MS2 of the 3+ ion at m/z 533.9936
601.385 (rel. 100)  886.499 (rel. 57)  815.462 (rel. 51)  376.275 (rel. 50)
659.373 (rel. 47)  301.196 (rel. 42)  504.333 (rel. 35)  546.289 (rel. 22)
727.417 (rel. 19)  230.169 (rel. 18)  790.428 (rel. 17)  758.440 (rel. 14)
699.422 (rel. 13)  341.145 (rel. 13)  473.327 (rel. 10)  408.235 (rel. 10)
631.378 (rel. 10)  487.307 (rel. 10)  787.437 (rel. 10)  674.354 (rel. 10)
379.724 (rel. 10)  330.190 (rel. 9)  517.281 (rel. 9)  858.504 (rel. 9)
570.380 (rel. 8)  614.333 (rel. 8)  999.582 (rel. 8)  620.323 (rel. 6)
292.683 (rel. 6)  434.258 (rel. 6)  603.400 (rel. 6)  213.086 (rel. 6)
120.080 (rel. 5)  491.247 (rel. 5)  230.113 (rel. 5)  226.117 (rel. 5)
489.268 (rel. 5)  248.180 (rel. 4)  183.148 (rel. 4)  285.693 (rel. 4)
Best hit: [+229.1629]-MQGLVGALPQK[+229.1629]
Certainty: 0.99
Could also be: none close
Formula: C66[13C]8H128N16[15N]2O18S; Mass error: +0.4 ppm; Share of listed intensity explained: 71%; Cleavages seen: 9 of 10; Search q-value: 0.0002; Organism: Felis catus; Measured neutral mass: 1598.959 Da
Peak labels: {"y1+": 376.275, "y2+": 504.333, "y3+": 601.385, "y3++": 301.196, "b2+": 489.268, "b3+": 546.289, "b4+": 659.373, "b5+": 758.440, "b6+": 815.462, "b7+": 886.499, "b8+": 999.582, "y2-NH3+": 487.307, "y3-NH3++": 292.683, "a4+": 631.378, "a7+": 858.504, "internal PQ": 226.117, "intact tag": 230.169}

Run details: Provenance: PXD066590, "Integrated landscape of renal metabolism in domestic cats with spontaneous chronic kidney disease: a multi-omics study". Organism of origin: Felis catus. Tissue bead-beaten in RIPA, spiked with beta-lactoglobulin, reduced, alkylated, acetone precipitated, trypsin/Lys-C digested, TMT 6-plex labelled, pooled, RP and SCX cleaned; nanoLC-MS/MS on Orbitrap Fusion Lumos, three injections per TMT set. Recorded for this sample: material: kidney cortex. Peptides were generated by digestion with trypsin. Acquisition instrument: Orbitrap Fusion Lumos.